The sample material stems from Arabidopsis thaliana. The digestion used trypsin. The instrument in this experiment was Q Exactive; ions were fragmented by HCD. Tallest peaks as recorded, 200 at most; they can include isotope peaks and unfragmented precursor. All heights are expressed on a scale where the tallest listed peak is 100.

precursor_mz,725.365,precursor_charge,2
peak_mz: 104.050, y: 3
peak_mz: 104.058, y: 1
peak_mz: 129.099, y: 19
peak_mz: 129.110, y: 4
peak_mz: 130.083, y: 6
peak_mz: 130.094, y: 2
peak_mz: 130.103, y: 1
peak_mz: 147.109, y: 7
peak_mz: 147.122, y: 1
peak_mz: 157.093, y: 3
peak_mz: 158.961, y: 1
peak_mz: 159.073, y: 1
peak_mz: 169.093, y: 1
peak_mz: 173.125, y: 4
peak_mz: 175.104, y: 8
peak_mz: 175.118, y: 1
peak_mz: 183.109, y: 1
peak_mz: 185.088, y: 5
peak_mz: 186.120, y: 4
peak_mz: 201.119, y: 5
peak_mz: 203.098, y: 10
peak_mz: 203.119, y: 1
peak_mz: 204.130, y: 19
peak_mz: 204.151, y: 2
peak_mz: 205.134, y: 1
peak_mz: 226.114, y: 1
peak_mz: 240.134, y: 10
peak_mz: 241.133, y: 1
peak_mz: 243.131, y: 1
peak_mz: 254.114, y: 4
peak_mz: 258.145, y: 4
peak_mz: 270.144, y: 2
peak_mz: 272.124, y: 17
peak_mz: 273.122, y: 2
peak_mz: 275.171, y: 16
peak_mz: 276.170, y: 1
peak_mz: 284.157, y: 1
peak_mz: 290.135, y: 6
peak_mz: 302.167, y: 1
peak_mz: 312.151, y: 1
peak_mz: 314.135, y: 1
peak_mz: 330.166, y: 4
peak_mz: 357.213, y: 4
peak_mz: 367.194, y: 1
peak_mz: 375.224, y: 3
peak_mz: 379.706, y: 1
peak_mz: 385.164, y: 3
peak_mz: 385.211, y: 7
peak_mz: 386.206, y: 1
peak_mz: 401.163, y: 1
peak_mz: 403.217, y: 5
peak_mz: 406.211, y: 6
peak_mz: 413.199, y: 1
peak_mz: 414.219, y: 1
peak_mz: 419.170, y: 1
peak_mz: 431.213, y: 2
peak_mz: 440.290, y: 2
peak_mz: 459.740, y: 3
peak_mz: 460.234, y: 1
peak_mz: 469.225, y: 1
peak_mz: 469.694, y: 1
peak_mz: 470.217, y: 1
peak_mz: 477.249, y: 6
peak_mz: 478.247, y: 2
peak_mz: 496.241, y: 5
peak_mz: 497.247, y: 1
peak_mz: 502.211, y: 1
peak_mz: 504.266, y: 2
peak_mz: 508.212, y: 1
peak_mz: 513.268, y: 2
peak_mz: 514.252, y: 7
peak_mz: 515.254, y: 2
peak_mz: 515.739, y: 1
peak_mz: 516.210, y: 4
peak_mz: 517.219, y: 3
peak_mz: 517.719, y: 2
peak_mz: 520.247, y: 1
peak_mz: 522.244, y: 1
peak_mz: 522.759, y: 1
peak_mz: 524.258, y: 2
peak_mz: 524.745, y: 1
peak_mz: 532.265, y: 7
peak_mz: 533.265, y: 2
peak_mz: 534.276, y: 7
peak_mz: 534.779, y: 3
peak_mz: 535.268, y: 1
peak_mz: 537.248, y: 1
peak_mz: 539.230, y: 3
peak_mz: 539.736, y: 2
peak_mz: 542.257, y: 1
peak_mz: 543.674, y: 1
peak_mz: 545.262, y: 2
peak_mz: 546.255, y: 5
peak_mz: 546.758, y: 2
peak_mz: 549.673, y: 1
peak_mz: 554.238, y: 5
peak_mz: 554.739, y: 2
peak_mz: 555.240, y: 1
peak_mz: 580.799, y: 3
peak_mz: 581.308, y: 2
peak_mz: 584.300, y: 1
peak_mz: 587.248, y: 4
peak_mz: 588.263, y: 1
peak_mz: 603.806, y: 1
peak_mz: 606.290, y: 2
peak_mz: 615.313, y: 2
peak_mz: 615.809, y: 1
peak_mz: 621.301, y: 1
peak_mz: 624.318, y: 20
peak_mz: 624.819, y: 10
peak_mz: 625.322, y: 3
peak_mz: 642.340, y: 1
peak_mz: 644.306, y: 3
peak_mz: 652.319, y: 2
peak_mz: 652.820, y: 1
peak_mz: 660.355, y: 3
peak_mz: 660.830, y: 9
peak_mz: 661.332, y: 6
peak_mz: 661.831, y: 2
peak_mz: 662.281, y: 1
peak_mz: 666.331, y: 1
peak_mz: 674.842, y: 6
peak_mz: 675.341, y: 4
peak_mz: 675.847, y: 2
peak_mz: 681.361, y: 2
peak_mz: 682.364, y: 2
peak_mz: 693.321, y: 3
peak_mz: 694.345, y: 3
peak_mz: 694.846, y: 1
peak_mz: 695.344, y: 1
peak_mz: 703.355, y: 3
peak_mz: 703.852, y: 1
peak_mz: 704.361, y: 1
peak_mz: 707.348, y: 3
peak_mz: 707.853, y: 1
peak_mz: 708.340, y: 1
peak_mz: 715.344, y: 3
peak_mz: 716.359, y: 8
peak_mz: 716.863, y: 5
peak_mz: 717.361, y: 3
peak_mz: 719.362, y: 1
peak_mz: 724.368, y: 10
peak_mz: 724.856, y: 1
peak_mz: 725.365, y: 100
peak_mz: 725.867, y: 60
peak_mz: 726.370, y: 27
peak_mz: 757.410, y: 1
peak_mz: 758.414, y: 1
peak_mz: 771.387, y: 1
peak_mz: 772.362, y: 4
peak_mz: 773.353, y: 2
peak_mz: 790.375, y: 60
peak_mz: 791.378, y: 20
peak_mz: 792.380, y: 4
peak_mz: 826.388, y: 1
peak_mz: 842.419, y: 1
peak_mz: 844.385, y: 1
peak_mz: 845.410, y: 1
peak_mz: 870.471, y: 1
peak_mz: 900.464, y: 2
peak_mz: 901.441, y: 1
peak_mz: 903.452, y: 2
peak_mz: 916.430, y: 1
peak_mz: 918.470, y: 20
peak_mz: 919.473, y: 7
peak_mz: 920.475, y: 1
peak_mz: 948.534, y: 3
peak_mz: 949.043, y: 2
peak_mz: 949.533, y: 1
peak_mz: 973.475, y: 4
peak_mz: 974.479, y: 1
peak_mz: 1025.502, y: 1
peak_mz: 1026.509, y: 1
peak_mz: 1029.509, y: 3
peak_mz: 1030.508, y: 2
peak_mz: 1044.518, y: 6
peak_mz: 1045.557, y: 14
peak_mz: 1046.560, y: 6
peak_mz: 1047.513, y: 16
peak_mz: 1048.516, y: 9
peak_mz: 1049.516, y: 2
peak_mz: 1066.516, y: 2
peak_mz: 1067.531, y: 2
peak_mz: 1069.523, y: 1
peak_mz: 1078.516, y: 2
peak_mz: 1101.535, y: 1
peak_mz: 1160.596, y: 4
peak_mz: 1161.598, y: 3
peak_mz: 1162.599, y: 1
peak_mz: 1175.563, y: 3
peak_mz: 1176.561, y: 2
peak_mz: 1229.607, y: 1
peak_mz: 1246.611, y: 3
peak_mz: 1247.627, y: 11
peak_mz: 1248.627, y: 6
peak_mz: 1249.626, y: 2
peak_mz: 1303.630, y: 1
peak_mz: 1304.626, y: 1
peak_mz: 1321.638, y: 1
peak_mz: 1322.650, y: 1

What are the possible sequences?
TTSLEKPSEAMAGK
Assignment confidence: firm

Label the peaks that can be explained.
275.171  y3 +AGK
406.211  y4 +M
477.249  y5 +A
606.290  y6 +E
693.321  y7 +S
790.375  y8 +P
918.470  y9 +K
459.740  y9++
1047.513  y10 +E
524.258  y10++
1160.596  y11 +L
580.799  y11++
1247.627  y12 +S
624.318  y12++
674.842  y13++ +T
290.135  b3 +TTS
403.217  b4 +L
532.265  b5 +E
660.355  b6 +K
757.410  b7 +P
973.475  b9 +SE
1044.518  b10 +A
522.759  b10++
1175.563  b11 +M
652.319  b13++ +AG
258.145  y3-NH3
772.362  y8-H2O
773.353  y8-NH3
900.464  y9-H2O
901.441  y9-NH3
1029.509  y10-H2O
1229.607  y12-H2O
615.313  y12-H2O++
666.331  y13-NH3++
272.124  b3-H2O
385.211  b4-H2O
514.252  b5-H2O
642.340  b6-H2O
1026.509  b10-H2O
375.224  a4
504.266  a5
716.359  parent-H2O++
725.365  parent++
243.131  int LE
314.135  int PSE
330.166  int SLE
431.213  int TSLE
516.210  int PSEAM
587.248  int PSEAMA
104.050  M immonium
515.254  b5-H2O isotope
533.265  b5 isotope
615.809  y12-H2O++ isotope
624.819  y12++ isotope
625.322  y12++ 2nd isotope
652.820  b13++ isotope
675.341  y13++ isotope
675.847  y13++ 2nd isotope
716.863  parent-H2O++ isotope
717.361  parent-H2O++ 2nd isotope
725.867  parent++ isotope
726.370  parent++ 2nd isotope
791.378  y8 isotope
792.380  y8 2nd isotope
919.473  y9 isotope
920.475  y9 2nd isotope
974.479  b9 isotope
1030.508  y10-H2O isotope
1048.516  y10 isotope
1049.516  y10 2nd isotope
1161.598  y11 isotope
1162.599  y11 2nd isotope
1176.561  b11 isotope
1248.627  y12 isotope
1249.626  y12 2nd isotope

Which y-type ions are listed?
y3, y4, y5, y6, y7, y8, y9, y10, y11, y12 and y13.

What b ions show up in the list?
b3, b4, b5, b6, b7, b9, b10, b11 and b13.